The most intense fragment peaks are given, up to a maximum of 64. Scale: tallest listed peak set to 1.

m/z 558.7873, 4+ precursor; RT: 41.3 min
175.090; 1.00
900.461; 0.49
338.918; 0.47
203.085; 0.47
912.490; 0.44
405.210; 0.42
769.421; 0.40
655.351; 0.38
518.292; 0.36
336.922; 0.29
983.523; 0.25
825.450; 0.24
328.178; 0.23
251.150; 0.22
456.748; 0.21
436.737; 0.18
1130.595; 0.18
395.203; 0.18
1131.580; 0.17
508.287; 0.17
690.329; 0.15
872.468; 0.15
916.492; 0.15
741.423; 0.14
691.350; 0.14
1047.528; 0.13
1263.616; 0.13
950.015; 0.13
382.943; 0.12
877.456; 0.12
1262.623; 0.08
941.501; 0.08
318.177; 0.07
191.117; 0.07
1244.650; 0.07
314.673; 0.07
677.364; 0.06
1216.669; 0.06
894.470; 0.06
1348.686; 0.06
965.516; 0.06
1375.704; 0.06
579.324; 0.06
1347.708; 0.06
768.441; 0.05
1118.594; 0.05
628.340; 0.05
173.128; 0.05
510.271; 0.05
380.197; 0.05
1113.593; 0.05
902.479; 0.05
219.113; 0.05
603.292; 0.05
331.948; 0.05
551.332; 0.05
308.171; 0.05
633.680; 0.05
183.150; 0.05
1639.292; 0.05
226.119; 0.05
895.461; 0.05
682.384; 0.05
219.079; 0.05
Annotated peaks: 318.177 (y3 +GNK), 405.210 (y4 +S), 518.292 (y5 +L), 655.351 (y6 +H), 328.178 (y6^2), 768.441 (y7 +L), 825.450 (y8 +G), 912.490 (y9 +S), 456.748 (y9^2), 983.523 (y10 +A), 1130.595 (y11 +F), 950.015 (y18^2), 633.680 (y18^3), 677.364 (y19^3 +M), 203.085 (b2 +AM), 894.470 (y9-18), 895.461 (y9-17), 965.516 (y10-18), 941.501 (y18-17^2), 175.090 (a2), 191.117 (FA-28 internal), 219.079 (MS internal), 219.113 (FA internal), 251.150 (LH internal), 308.171 (GLH internal), 395.203 (SGLH internal)
Sequence: AMMSLDRSPLFASGLHLSGNK
Match probability: 99%
Modified residues: none
Elemental formula: C96H158N28O29S2
Mass error: +0.4 ppm
Intensity explained: 54%

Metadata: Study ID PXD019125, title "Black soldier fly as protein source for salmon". The sample comes from Salmo salar. Experimental condition: material: skin mucus; time: 7 weeks of feeding. The protease here was trypsin. Precursors were fragmented using HCD; instrument: Q Exactive.